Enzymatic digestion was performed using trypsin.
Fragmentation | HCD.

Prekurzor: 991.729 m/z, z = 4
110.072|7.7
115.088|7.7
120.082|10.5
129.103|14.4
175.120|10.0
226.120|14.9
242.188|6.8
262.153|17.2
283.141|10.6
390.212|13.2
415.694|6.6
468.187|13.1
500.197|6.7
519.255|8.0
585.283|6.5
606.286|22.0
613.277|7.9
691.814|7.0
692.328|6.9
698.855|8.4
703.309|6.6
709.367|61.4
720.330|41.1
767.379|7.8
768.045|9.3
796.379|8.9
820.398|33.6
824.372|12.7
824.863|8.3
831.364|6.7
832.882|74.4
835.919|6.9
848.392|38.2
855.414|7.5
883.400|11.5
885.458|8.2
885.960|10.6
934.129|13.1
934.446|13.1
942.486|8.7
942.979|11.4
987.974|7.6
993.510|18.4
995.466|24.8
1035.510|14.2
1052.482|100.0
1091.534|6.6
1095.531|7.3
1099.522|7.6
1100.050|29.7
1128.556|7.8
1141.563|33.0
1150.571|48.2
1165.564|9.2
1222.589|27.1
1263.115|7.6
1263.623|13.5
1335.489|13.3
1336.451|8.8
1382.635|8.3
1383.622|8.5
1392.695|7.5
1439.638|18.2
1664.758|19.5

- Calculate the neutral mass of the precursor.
  The neutral mass is 3962.887 Da, from (m/z − 1.00728) × 4.

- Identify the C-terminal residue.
  Arginine, R.

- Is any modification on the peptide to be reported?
  Yes; carbamidomethylation on C24.

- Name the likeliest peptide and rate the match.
  - LKHSQDPGTHVVSHFVNWETPQGC[Carbamidomethyl]GLGFQNSEQSR (prob. 0.99)

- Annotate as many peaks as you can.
  110.07,H immonium
120.08,F immonium
175.12,y1
226.12,internal-PQ
242.19,b2
262.15,y2
283.14,internal-PQG
390.21,y3
415.69,y7-H2O++
468.19,internal-HSQD
500.20,internal-PQGC[Carbamidomethyl]G
519.26,y4
606.29,y5
613.28,internal-PQGC[Carbamidomethyl]GL
691.81,y12++
703.31,y6-NH3
709.37,b6
720.33,y6
767.38,b20+++
824.37,y15-NH3++
831.36,y7-NH3
832.88,y15++
835.92,b15++
848.39,y7
883.40,y16++
885.46,b16++
885.96,b16++ isotope
942.49,b17++
995.47,y8
1035.51,b18++
1052.48,y9
1091.53,b19-NH3++
1100.05,b19++
1141.56,b20-H2O++
1150.57,b20++
1165.56,y10
1222.59,y11
1263.12,b22++
1263.62,b22++ isotope
1382.64,y12
1439.64,y13
1664.76,y15